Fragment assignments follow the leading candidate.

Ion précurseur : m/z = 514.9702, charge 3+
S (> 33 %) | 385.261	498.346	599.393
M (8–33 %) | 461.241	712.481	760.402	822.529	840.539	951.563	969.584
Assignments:
m/z 385.26: y3
m/z 461.24: b4
m/z 498.35: y4
m/z 599.39: y5
m/z 712.48: y6
m/z 760.40: b7
m/z 822.53: y8-H2O
m/z 840.54: y8
m/z 951.56: y9-H2O
m/z 969.58: y9
Best candidate: AIEFLEGALTIIPR
Probability correct: 0.99
PTMs: none | Calculated monoisotopic mass: 1541.8817 Da | Mass error: +4.6 ppm | Intensity explained: 100% | Backbone bonds with an ion: 8 of 13 | Observed mass: 1541.889 Da | Order not fixed by the main ion series: A1-F4, I12-R14

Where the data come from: Sampled organism(s): Arabidopsis thaliana. The protein sample was treated with trypsin for digestion. These spectra were measured on Q Exactive.